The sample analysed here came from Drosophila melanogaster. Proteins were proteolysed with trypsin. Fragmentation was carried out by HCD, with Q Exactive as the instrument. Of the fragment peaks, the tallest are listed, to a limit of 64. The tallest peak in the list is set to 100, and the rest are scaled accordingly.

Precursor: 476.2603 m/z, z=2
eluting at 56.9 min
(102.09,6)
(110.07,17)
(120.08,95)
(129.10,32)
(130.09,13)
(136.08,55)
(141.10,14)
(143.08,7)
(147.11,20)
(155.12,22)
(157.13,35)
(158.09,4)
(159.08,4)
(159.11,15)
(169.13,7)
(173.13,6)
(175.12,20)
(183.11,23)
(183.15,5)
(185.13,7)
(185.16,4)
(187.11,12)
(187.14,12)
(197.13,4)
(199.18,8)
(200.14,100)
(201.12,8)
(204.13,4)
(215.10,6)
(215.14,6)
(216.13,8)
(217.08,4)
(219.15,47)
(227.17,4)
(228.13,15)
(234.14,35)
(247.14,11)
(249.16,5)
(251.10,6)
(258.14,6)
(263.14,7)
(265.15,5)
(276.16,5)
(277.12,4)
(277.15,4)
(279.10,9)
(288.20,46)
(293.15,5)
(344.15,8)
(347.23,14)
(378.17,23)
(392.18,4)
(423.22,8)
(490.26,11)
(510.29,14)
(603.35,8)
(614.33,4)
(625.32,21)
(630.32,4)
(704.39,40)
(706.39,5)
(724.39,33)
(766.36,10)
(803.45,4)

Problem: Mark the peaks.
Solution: y1-H2O 129.10, y1-NH3 130.09, immonium Y 136.08, y1 147.11, a2 200.14, y2-H2O 216.13, b2 228.13, y2 234.14, y3 347.23, internal VDY 378.17, internal DYL 392.18, y4 510.29, y5 625.32, y6 724.39

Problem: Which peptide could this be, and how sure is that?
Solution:
#1 NIVDYLSK: 0.99